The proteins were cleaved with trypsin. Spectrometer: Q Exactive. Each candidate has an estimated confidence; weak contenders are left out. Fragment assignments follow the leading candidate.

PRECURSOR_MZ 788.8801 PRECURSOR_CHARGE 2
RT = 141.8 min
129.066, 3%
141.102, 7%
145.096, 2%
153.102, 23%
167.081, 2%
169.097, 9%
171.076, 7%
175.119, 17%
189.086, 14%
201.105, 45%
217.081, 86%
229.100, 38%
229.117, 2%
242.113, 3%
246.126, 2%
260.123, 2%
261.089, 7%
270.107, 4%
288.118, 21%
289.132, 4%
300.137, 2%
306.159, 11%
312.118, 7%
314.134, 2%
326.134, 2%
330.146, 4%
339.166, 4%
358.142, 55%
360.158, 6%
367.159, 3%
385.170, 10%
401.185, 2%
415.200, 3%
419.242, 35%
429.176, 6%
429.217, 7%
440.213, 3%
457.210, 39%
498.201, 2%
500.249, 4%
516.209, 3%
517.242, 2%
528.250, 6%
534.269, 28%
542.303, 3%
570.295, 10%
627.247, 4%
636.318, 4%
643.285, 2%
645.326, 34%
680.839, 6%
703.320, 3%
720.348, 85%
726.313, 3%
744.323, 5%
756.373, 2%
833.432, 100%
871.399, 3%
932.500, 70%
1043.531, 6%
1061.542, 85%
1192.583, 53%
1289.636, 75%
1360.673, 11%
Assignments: 175.119: y1 +R, 306.159: y2 +M, 419.242: y3 +I, 534.269: y4 +D, 720.348: y5 +W, 833.432: y6 +I, 932.500: y7 +V, 1061.542: y8 +E, 1192.583: y9 +M, 1289.636: y10 +P, 645.326: y10^2, 1360.673: y11 +A, 680.839: y11^2, 217.081: b2 +TD, 288.118: b3 +A, 385.170: b4 +P, 516.209: b5 +M, 744.323: b7 +EV, 289.132: y2-NH3, 517.242: y4-NH3, 703.320: y5-NH3, 1043.531: y8-H2O, 636.318: y10-H2O^2, 270.107: b3-H2O, 367.159: b4-H2O, 498.201: b5-H2O, 627.247: b6-H2O, 726.313: b7-H2O, 189.086: a2, 260.123: a3, 141.102: int(AP-CO), 169.097: int(AP), 201.105: int(PM-CO), 229.100: int(PM), 229.117: int(EV), 261.089: int(ME), 300.137: int(APM), 358.142: int(PME), 360.158: int(MEV), 429.176: int(APME), 457.210: int(PMEV), 570.295: int(PMEVI), 756.373: int(PMEVIW)
Hits:
1. TDAPMEVIWDIMR, confident
PTMs: none
Elemental formula: C69H109N17O21S2
Error: +2.0 ppm
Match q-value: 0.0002
Measured neutral mass: 1575.746 Da